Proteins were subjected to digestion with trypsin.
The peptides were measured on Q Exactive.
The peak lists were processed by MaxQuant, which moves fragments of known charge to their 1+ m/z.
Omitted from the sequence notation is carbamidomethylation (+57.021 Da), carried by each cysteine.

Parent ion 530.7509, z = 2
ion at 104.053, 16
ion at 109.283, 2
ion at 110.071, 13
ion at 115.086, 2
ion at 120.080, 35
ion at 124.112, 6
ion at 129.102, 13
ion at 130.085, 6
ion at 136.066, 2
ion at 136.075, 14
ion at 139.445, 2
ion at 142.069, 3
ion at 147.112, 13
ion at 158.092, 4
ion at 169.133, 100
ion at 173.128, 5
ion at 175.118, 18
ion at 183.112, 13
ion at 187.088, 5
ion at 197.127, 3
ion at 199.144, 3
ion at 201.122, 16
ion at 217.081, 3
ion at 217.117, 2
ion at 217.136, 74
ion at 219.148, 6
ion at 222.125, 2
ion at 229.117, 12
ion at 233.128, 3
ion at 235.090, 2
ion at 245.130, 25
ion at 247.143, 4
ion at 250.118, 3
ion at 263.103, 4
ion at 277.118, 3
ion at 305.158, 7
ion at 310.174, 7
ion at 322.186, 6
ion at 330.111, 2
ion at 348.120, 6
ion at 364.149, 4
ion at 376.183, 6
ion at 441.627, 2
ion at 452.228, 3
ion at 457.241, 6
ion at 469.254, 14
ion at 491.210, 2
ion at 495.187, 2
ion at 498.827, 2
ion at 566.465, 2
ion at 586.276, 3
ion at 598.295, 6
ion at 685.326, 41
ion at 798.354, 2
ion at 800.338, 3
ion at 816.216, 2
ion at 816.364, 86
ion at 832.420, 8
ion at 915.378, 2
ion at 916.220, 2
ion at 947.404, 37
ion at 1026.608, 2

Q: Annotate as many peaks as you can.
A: y(1) = 175.12, y(2) = 322.19, y(3) = 469.25, y(4) = 598.30, y(5) = 685.33, y(6) = 816.36, y(7) = 947.40, b(2) = 245.13, y(1)-NH3 = 158.09, y(2)-NH3 = 305.16, y(3)-NH3 = 452.23, y(6)-H2O = 798.35, a(2) = 217.14, SE internal = 217.08, EF internal = 277.12, MSE-H2O internal = 330.11, MSE internal = 348.12, SEF internal = 364.15, MSEF internal = 495.19, imm M = 104.05, imm F = 120.08

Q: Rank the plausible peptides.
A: IMMSEFFR [99%]